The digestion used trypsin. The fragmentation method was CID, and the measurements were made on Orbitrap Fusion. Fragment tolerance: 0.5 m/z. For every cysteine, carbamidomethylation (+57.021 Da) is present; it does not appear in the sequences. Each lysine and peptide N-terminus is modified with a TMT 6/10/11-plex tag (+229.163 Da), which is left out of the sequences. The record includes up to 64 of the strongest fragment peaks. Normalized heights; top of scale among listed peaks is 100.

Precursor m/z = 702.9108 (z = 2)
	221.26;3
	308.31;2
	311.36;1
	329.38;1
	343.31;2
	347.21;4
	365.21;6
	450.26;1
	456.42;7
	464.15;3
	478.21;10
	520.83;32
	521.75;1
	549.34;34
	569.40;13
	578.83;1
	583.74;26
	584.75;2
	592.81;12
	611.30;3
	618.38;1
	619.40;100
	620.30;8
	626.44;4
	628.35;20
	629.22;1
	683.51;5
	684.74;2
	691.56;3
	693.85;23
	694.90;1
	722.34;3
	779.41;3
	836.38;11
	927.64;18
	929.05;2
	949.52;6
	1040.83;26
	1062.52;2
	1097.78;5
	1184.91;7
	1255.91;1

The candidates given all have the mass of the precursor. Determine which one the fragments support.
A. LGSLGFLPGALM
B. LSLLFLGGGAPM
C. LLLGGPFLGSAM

C, namely LLLGGPFLGSAM. The counts of b and y ions that match are 3 for A, 3 for B and 19 for C.

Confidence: high, 99%
Peak identities: {"y2": 221.26, "y4": 365.21, "y5": 478.21, "y7": 722.34, "y8": 779.41, "y9": 836.38, "y10": 949.52, "b1": 343.31, "b2": 456.42, "b3": 569.40, "b4": 626.44, "b5": 683.51, "b7": 927.64, "b8": 1040.83, "b9": 1097.78, "b10": 1184.91, "y4-H2O": 347.21, "parent-H2O++": 693.85}